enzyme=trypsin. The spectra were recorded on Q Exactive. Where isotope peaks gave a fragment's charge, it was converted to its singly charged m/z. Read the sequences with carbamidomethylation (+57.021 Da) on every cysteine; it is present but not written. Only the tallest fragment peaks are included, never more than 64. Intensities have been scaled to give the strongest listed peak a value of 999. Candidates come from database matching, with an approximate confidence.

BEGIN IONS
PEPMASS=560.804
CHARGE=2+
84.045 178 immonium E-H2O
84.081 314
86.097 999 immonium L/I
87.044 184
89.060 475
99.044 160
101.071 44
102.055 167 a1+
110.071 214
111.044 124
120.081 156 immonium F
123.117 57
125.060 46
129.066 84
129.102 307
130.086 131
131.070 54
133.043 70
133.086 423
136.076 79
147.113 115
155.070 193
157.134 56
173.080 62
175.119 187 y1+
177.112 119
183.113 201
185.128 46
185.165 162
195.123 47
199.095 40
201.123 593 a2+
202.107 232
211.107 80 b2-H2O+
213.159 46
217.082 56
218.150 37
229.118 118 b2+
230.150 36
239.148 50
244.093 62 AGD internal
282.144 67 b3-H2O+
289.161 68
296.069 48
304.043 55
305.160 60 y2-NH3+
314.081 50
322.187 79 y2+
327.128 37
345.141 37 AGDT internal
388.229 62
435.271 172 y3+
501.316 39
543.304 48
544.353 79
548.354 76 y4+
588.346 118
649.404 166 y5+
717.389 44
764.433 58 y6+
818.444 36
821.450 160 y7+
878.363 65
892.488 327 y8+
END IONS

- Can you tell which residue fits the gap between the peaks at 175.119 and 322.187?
  The gap amounts to 147.068; the matching residue is phenylalanine (F) at residue mass 147.068.

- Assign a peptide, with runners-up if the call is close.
  - EVAGDTIIFR | firm

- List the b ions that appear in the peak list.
  b2.

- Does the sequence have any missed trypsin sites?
  None.

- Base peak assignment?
  m/z: 86.097 | Ion: immonium L/I | Description: the immonium ion of leucine or isoleucine

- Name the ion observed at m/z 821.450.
  The signal at m/z 821.450 is annotated y7+: the last 7 residues (GDTIIFR), charge 1+.